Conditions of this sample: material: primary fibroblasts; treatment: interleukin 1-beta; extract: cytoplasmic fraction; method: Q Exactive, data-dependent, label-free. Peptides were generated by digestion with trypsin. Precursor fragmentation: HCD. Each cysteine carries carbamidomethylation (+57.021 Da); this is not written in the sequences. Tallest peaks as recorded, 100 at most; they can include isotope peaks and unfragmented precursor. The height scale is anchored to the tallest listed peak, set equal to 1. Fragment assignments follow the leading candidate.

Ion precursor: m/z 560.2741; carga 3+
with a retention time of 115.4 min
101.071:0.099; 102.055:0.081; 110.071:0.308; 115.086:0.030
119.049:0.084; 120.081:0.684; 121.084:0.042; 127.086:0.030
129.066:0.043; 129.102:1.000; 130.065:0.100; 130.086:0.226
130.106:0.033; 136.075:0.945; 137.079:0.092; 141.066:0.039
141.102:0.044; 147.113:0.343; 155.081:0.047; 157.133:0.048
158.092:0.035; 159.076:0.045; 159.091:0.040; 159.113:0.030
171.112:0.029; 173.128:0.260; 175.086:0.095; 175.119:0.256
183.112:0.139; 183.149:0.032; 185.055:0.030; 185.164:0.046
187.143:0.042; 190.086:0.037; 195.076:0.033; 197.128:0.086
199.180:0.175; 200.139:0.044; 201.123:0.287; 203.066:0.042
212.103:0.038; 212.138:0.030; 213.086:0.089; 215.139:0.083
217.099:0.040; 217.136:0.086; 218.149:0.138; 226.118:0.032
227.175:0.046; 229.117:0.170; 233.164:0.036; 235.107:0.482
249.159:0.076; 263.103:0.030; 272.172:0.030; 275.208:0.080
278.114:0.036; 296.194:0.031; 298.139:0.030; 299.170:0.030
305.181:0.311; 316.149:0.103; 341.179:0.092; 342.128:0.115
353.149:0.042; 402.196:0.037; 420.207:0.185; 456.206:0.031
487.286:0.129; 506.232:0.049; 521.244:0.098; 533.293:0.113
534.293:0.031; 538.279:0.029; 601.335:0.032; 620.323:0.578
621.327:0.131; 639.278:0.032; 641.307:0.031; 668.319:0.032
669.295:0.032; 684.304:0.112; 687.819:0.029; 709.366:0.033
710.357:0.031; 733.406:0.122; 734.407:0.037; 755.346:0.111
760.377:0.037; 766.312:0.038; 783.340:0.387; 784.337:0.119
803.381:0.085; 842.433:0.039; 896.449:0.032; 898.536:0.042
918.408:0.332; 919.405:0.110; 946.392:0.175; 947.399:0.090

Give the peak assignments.
| m/z | ion |
|---|---|
| 147.113 | y1 +K |
| 218.149 | y2 +A |
| 305.181 | y3 +S |
| 420.207 | y4 +D |
| 533.293 | y5 +L |
| 620.323 | y6 +S |
| 733.406 | y7 +L |
| 263.103 | b2 +DF |
| 506.232 | b4 +SR |
| 669.295 | b5 +Y |
| 783.340 | b6 +N |
| 946.392 | b7 +Y |
| 687.819 | b11^2+ |
| 129.102 | y1-H2O |
| 130.086 | y1-NH3 |
| 200.139 | y2-H2O |
| 201.123 | y2-NH3 |
| 402.196 | y4-H2O |
| 766.312 | b6-NH3 |
| 521.244 | b8-H2O^2+ |
| 235.107 | a2 |
| 755.346 | a6 |
| 918.408 | a7 |
| 141.066 | internal-SA-H2O |
| 159.076 | internal-SA |
| 185.055 | internal-DS-H2O |
| 203.066 | internal-DS |
| 229.117 | internal-LD |
| 278.114 | internal-YN |
| 298.139 | internal-SLD-H2O |
| 316.149 | internal-SLD |
| 120.081 | F immonium |
| 136.075 | Y immonium |
| 121.084 | F immonium isotope |
| 130.106 | y1-H2O isotope |
| 137.079 | Y immonium isotope |
| 534.293 | y5 isotope |
| 621.327 | y6 isotope |
| 734.407 | y7 isotope |
| 784.337 | b6 isotope |
| 919.405 | a7 isotope |
| 947.399 | b7 isotope |

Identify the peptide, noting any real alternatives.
{"DFSRYNYLSLDSAK": "99%"}

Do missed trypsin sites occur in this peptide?
1, after R4.

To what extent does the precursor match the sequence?
The error is +0.4 ppm relative to the theoretical m/z of 560.2739.

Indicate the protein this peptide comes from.
Unconventional myosin-Ib (MYO1B, O43795), residues 228 to 241.

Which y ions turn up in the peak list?
y1, y2, y3, y4, y5, y6 and y7.